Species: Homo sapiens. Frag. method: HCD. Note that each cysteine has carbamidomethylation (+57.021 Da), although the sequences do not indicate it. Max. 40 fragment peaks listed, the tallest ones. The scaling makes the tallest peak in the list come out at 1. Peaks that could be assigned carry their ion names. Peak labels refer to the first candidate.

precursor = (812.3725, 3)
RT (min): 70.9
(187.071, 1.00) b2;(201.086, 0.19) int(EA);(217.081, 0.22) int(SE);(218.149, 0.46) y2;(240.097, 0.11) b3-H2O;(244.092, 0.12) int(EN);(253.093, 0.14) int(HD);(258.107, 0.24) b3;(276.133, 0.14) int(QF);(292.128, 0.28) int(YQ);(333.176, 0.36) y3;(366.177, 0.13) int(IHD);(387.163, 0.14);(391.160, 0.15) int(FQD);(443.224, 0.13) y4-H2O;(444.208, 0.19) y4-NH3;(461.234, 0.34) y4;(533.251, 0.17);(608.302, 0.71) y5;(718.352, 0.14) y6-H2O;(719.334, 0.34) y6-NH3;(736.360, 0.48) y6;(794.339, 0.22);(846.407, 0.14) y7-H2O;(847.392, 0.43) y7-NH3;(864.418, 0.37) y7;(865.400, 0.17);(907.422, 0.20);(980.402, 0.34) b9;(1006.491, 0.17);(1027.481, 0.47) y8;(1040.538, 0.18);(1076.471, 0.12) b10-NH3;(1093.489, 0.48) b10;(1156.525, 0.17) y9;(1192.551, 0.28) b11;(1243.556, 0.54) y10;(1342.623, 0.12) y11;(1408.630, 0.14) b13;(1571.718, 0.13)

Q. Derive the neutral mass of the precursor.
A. M = (m/z − 1.00728) × 3 = 2434.096 Da.

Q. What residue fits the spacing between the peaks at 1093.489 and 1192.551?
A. Observed difference: 99.062. Matching residue: valine (V). Residue mass: 99.068.

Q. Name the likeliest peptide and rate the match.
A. GEAENNIHDLVSEYQQFQDAK
Match probability: 0.99